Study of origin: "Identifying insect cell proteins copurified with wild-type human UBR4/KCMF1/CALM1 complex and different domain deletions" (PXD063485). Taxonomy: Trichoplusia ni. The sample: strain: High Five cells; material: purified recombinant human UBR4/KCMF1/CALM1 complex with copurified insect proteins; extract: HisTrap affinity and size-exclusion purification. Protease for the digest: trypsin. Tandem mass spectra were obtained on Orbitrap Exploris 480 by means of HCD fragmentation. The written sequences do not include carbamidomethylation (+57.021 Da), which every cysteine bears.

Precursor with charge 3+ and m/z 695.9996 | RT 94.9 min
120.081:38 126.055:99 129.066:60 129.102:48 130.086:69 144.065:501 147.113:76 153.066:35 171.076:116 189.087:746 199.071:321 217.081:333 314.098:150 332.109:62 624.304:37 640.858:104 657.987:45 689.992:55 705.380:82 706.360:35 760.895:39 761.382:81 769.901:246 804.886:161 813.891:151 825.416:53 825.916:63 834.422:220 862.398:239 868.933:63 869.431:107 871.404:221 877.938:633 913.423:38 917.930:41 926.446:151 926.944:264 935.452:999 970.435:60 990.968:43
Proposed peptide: DTDSEEEIREAFRVFDK
Confidence: 90%
Molecular formula: C89H136N24O34
Calculated mass: 2084.9651 Da
Precursor mass error: +5.7 ppm
Cleavages seen: 7 of 16
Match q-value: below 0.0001
Protein match: Calmodulin isoform X1 (LOC113505800, A0A7E5WVW2)
Protein positions: 83-99
Protein's organism: Trichoplusia ni
Explained peaks: 120.08: immonium F; 129.10: y1-18; 130.09: y1-17; 147.11: y1; 189.09: a2; 199.07: b2-18; 217.08: b2; 314.10: b3-18; 332.11: b3; 640.86: y10(2+); 689.99: prec-18(3+); 705.38: y11(2+); 760.90: y12-18(2+); 761.38: y12-17(2+); 769.90: y12(2+); 825.42: y13-18(2+); 825.92: y13-17(2+); 834.42: y13(2+); 868.93: y14-18(2+); 869.43: y14-17(2+); 877.94: y14(2+); 926.45: y15-18(2+); 926.94: y15-17(2+); 935.45: y15(2+); 970.44: b16(2+)